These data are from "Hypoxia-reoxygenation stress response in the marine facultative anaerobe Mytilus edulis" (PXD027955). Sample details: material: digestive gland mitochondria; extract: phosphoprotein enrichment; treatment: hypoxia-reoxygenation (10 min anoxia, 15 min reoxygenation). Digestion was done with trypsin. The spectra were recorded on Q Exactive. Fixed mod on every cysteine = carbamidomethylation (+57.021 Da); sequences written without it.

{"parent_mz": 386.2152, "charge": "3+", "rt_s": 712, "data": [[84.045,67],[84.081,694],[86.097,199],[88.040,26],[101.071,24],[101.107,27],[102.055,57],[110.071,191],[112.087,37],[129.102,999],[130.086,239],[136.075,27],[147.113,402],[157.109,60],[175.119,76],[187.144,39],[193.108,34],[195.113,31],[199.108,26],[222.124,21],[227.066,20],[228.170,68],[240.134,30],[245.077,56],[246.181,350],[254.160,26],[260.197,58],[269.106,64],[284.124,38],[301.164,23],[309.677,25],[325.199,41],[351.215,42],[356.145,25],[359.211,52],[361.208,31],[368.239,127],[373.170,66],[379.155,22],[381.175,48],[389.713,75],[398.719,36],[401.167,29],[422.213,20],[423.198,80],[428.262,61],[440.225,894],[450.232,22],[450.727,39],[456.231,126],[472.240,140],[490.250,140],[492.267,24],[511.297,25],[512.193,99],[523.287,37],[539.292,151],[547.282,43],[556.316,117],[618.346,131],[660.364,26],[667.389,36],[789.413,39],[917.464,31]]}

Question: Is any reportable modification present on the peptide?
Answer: No, none.

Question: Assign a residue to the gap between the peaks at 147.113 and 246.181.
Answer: The two peaks differ by 99.068; this matches valine (V), residue mass 99.068.

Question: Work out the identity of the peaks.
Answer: 147.113 = y1; 246.181 = y2; 361.208 = y3; 490.250 = y4; 618.346 = y5; 309.677 = y5^2+; 359.211 = y6^2+; 254.160 = b2; 325.199 = b3; 440.225 = b4; 539.292 = b5; 667.389 = b6; 398.719 = b7^2+; 456.231 = b8^2+; 129.102 = y1-H2O; 130.086 = y1-NH3; 228.170 = y2-H2O; 472.240 = y4-H2O; 301.164 = y5-NH3^2+; 422.213 = b4-H2O; 423.198 = b4-NH3; 389.713 = b7-H2O^2+; 511.297 = a5; 227.066 = internal ED-H2O; 245.077 = internal ED; 284.124 = internal PAD; 373.170 = internal KED; 84.045 = E-H2O immonium; 84.081 = K-NH3 immonium; 88.040 = D immonium; 101.107 = K immonium; 102.055 = E immonium; 112.087 = R-NH3 immonium

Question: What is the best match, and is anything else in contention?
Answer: RPADVKEDVK (0.99)